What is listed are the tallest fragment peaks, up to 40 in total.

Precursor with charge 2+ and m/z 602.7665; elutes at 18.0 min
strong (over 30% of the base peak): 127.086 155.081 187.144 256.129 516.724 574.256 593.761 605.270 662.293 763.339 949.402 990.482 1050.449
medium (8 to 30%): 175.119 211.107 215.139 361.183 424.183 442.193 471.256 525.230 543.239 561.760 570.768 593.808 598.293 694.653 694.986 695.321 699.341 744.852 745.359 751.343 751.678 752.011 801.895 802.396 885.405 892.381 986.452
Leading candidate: GPTGETGPM(+15.99)GER - 0.60; alternatively GPTGETGP(+15.99)MGER - 0.40
Ion assignments for the leading candidate:
y7+: 763.339
y9+: 949.402
y6+: 662.293
y10+: 1050.449
prec-H2O++: 593.761
a2+: 127.086
y11++: 574.256
b2+: 155.081
b3+: 256.129
y10-H2O++: 516.724
y5+: 605.270
y7-CH4SO+: 699.341
prec-CH4SO++: 570.768
y8+: 892.381
y9-CH4SO+: 885.405
b5+: 442.193
b5-H2O+: 424.183
y6-CH4SO+: 598.293
y1+: 175.119
y10-CH4SO+: 986.452
b6-H2O+: 525.230
y3+: 361.183
b6+: 543.239

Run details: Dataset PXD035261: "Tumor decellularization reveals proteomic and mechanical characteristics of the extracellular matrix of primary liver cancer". organism=Homo sapiens. Cleaved with trypsin. Instrument: Orbitrap Fusion Lumos (fragmentation by HCD).